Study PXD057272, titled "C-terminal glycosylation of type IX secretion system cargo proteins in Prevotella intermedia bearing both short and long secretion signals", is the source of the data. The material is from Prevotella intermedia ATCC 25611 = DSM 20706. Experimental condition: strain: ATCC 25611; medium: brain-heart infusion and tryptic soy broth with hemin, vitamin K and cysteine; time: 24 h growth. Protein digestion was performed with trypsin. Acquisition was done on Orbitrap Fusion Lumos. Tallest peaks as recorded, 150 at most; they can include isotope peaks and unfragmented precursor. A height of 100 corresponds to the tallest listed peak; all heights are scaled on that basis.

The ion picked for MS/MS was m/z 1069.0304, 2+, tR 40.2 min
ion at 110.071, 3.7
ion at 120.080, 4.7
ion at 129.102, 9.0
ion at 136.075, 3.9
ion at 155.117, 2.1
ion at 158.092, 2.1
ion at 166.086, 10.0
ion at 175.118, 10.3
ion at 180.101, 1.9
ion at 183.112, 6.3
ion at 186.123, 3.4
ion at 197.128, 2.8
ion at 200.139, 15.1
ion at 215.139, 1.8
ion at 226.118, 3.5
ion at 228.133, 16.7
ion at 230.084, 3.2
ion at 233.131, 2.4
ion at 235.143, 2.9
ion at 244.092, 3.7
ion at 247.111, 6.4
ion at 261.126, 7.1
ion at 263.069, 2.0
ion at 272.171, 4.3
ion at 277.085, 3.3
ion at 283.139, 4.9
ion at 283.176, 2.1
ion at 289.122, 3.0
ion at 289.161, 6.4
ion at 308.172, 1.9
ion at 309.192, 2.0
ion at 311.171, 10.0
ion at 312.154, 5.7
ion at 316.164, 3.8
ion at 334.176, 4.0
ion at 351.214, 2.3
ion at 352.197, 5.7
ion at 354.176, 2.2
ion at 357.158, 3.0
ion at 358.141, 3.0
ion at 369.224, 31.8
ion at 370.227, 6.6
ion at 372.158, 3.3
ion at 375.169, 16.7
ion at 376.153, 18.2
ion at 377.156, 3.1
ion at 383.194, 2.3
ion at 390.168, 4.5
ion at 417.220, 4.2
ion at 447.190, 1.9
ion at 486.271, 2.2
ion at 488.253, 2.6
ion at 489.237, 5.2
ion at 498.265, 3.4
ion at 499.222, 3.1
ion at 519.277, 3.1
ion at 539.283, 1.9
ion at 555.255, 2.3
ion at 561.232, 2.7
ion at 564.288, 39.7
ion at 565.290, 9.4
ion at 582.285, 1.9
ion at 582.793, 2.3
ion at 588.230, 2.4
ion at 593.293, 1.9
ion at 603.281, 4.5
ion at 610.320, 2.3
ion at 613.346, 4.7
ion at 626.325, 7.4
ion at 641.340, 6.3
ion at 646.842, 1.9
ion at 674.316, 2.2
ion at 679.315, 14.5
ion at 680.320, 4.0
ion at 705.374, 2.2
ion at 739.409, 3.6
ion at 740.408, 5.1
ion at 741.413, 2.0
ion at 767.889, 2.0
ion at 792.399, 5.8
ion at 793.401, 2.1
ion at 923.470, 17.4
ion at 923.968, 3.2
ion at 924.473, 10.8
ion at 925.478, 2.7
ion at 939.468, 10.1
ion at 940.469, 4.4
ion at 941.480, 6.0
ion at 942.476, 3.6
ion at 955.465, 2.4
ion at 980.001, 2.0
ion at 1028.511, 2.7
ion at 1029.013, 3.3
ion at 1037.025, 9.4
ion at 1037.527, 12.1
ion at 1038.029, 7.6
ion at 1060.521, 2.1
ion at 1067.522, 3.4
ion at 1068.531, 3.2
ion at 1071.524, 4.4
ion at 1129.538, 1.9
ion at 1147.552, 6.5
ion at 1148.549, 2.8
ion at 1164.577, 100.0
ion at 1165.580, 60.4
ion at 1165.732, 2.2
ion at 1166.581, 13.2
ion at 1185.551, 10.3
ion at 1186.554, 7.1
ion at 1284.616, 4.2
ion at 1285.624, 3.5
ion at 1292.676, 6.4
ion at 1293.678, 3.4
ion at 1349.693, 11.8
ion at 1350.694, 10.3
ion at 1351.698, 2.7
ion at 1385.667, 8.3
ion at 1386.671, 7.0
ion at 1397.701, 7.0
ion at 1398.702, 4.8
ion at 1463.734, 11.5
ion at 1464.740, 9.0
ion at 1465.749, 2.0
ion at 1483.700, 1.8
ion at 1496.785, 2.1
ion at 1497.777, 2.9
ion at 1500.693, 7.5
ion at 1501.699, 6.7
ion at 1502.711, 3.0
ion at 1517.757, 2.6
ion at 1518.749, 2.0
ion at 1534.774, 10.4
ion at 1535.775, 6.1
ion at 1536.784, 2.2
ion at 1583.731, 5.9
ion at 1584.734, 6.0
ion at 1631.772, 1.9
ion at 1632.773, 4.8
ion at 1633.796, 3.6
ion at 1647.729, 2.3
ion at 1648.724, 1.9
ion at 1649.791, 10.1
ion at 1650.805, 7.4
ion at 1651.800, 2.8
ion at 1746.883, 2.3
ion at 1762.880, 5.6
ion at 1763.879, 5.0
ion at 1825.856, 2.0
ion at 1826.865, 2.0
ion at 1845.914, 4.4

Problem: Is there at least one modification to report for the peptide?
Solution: Affirmative: oxidation on M3.

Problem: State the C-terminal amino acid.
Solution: The residue is arginine (R).

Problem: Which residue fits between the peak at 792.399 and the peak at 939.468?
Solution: Subtraction gives 147.069, which matches the residue mass of phenylalanine (F) (147.068).

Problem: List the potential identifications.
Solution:
1. NIM[+15.9949]LDANGKPQFIDFQGGR, probability 99%

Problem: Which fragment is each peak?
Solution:
y1+ 175.118
y3+ 289.161
y4+ 417.220
y5+ 564.288
y6+ 679.315
y7+ 792.399
y8+ 939.468
y10+ 1164.577
y10++ 582.793
y11+ 1292.676
y11++ 646.842
y12+ 1349.693
y13+ 1463.734
y14+ 1534.774
y14++ 767.889
y15+ 1649.791
y16+ 1762.880
y17++ 955.465
b2+ 228.133
b3+ 375.169
b4+ 488.253
b5+ 603.281
b6+ 674.316
y1-NH3+ 158.092
y10-NH3+ 1147.552
y14-NH3+ 1517.757
y15-NH3+ 1632.773
y17-CH4SO+ 1845.914
y17-CH4SO++ 923.470
b3-CH4SO+ 311.171
b3-H2O+ 357.158
b3-NH3+ 358.141
b5-CH4SO+ 539.283
b6-CH4SO+ 610.320
a2+ 200.139
parent-CH4SO++ 1037.025
parent-NH3++ 1060.521
int(GK) 186.123
int(PQ) 226.118
int(IM[+15.9949]-CO) 233.131
int(IM[+15.9949]) 261.126
int(GKP) 283.176
int(M[+15.9949]LD) 376.153
int(M[+15.9949]LDA) 447.190
int(PQFI) 486.271
int(IM[+15.9949]LD) 489.237
Imm-F 120.080
int(M[+15.9949]LD) isotope 377.156
y5+ isotope 565.290
y6+ isotope 680.320
y7+ isotope 793.401
y17-CH4SO++ isotope 923.968
y8+ isotope 940.469
parent-CH4SO++ isotope 1037.527
parent-CH4SO++ 2nd isotope 1038.029
y10-NH3+ isotope 1148.549
y10+ isotope 1165.580
y10+ 2nd isotope 1166.581
y11+ isotope 1293.678
y12+ isotope 1350.694
y12+ 2nd isotope 1351.698
y13+ isotope 1464.740
y13+ 2nd isotope 1465.749
y14-NH3+ isotope 1518.749
y14+ isotope 1535.775
y14+ 2nd isotope 1536.784
y15+ isotope 1650.805
y15+ 2nd isotope 1651.800
y16+ isotope 1763.879

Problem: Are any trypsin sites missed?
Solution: No.

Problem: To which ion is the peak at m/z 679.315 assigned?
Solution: The signal at m/z 679.315 corresponds to y6+, namely the last 6 residues (DFQGGR), charge 1+.